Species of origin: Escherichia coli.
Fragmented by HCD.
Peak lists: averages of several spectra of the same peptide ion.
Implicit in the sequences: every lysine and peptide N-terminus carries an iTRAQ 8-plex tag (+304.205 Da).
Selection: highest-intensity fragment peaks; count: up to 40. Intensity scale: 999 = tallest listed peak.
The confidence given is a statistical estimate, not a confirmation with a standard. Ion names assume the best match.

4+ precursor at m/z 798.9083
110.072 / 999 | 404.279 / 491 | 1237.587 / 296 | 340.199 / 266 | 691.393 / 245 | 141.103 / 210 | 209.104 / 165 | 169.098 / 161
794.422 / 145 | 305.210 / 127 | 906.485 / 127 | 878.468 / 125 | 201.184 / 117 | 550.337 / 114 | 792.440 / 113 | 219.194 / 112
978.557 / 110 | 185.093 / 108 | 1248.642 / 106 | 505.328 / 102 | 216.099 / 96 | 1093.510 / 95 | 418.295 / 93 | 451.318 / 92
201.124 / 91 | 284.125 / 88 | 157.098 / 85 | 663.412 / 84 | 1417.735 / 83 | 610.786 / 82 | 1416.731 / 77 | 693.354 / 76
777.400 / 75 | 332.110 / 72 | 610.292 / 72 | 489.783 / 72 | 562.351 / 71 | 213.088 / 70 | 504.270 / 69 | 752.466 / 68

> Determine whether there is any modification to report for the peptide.
No reportable modification.

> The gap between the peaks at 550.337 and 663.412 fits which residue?
The spacing of 113.075 matches leucine or isoleucine (L/I), whose residue mass is 113.084.

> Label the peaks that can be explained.
110.072  immonium H
141.103  PA-CO internal
157.098  SP-CO internal
169.098  PA internal
185.093  SP internal
201.124  LS internal
209.104  HA internal
213.088  PD internal
216.099  TN internal
284.125  APD internal
305.210  intact tag
332.110  TDD internal
340.199  y3
404.279  b1
505.328  b2
550.337  y5
562.351  b3
663.412  y6
691.393  b4
792.440  b5
794.422  y14^2
878.468  y16^2
906.485  b6
1237.587  b9

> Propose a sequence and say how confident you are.
  VTGETNTDDLSPAPDAWSRPDIPLHAL, probability 99%

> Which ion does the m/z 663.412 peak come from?
m/z 663.412 corresponds to y6, i.e. the last 6 residues (IPLHAL), charge 1+.

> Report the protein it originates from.
Aconitate hydratase B (acnB, P36683), residues 173 to 199.

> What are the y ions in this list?
y3, y5, y6, y14 and y16.